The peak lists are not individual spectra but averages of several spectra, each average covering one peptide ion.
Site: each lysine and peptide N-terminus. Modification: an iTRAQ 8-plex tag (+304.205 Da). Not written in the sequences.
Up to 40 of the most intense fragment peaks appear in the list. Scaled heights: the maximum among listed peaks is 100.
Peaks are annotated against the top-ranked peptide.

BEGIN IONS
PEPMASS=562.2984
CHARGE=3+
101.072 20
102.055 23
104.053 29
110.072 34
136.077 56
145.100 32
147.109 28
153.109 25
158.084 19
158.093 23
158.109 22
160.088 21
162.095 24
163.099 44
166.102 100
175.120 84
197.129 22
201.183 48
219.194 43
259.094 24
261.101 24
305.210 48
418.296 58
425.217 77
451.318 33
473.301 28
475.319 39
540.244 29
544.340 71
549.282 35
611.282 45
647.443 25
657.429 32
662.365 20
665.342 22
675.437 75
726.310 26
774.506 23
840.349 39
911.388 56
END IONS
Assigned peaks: 175.120 -> y1; 425.217 -> y3; 540.244 -> y4; 611.282 -> y5; 726.310 -> y6; 840.349 -> y7; 911.388 -> y8; 418.296 -> b1; 475.319 -> b2; 675.437 -> b4; 774.506 -> b5; 158.093 -> y1-NH3; 544.340 -> b3-H2O; 657.429 -> b4-H2O; 647.443 -> a4; 136.077 -> imm(Y); 305.210 -> cleaved tag
Possible identities:
* IGSLVANDADSYR: confident
PTMs: only the fixed ones
Explained intensity: 53%
Cleavages seen: 10 of 12
Protein: Ubiquinone/menaquinone biosynthesis C-methyltransferase UbiE (ubiE, P0A887)
Location: 194-206
Residues the ladder does not order: S3-L4, S11-Y12

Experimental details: The sample was prepared from Escherichia coli. Peptide fragmentation: HCD.